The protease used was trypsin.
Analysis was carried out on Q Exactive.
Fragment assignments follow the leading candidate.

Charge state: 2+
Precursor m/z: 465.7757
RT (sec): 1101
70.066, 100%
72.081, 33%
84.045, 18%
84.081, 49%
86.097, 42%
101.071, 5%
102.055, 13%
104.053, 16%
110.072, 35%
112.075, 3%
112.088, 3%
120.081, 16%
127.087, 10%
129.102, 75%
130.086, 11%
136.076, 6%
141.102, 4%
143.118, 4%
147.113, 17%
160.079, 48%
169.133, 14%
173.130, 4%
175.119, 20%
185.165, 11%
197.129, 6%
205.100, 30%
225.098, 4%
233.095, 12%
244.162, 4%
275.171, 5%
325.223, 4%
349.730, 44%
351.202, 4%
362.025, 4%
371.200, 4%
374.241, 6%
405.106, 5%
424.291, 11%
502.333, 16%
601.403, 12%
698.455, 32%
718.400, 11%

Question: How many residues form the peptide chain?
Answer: Residue count: 9.

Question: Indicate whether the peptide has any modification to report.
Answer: No, there is none to report.

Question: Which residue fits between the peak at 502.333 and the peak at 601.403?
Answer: Gap: 99.070 | Match: valine (V) | Residue mass: 99.068

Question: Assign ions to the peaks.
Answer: 147.113 y1+; 275.171 y3+; 374.241 y4+; 502.333 y5+; 601.403 y6+; 698.455 y7+; 349.730 y7++; 233.095 b2+; 129.102 y1-H2O+; 130.086 y1-NH3+; 205.100 a2+; 169.133 internal-PV-CO; 197.129 internal-PV; 325.223 internal-PVK; 424.291 internal-PVKV; 70.066 immonium P; 72.081 immonium V; 84.081 immonium K-NH3; 104.053 immonium M

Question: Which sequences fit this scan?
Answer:
1) MTPVKVGAK	confident, 99%

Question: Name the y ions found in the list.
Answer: y1, y3, y4, y5, y6 and y7.

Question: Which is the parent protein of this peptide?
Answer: Transglutaminase-like domain-containing protein (DPMN_092278, A0A9D4L232), residues 740 to 748 (shared; other genes: 3).